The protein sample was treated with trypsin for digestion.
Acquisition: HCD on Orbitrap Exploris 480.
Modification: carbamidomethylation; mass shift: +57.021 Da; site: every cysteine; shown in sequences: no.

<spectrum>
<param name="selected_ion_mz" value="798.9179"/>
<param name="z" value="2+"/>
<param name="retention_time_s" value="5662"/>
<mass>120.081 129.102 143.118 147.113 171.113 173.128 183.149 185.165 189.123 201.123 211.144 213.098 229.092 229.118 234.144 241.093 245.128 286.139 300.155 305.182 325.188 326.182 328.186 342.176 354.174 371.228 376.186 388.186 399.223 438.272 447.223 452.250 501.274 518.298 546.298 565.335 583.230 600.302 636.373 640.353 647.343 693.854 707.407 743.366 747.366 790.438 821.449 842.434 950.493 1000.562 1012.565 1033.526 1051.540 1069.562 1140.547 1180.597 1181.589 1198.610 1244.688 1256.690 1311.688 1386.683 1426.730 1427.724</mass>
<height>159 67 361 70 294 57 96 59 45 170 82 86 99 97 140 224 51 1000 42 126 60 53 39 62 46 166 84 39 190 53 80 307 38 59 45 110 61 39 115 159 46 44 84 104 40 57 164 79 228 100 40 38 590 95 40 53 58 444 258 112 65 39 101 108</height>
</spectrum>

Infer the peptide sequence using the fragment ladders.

The neutral mass is 1595.821 Da for the 2+ precursor at m/z 798.9179.

For the y series, read from the C-terminus and start from water plus a proton (19.018):
y1 147.113: +128.095 = K
y2 234.144: +87.031 = S
y3 305.182: +71.038 = A
y4 452.250: +147.068 = F
y5 565.335: +113.085 = L/I
y6 636.373: +71.038 = A
y7 707.407: +71.034 = A
y8 821.449: +114.042 = N
y9 950.493: +129.044 = E
y10 1051.540: +101.047 = T
y11 1198.610: +147.070 = F
y12 1311.688: +113.078 = L/I
y13 1426.730: +115.042 = D
The whole peptide (MH+) lies 170.10 above the last y ion, matching a gap that could be A + V, or G + L/I

Reading the b ions from the N-terminus, with a proton (1.007) as the start:
b2 171.113: +170.106 = a gap that could be A + V, or G + L/I
b3 286.139: +115.026 = D
b4 399.223: +113.084 = L/I
b6 647.343: +248.120 = a gap that could be F + T

These steps get as far as {170.106}DLFTENAALFASK, leaving the gaps open. Mass does not tell L from I, so L stands for either.

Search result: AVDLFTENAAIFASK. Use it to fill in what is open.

170.106 Da is AV, whose residues add up to 170.106.
Peptide mass: 1595.820 Da (calculated).

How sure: 99%
Ion assignments: {"147.113": "y1", "234.144": "y2", "305.182": "y3", "452.250": "y4", "565.335": "y5", "636.373": "y6", "707.407": "y7", "821.449": "y8", "950.493": "y9", "1051.540": "y10", "1198.610": "y11", "1311.688": "y12", "1426.730": "y13", "171.113": "b2", "286.139": "b3", "399.223": "b4", "647.343": "b6", "129.102": "y1-H2O", "1033.526": "y10-H2O", "1180.597": "y11-H2O", "1181.589": "y11-NH3", "143.118": "a2", "371.228": "a4", "201.123": "int. DL-CO", "229.118": "int. DL", "328.186": "int. VDL", "376.186": "int. DLF", "120.081": "Imm-F", "1427.724": "y13 isotope"}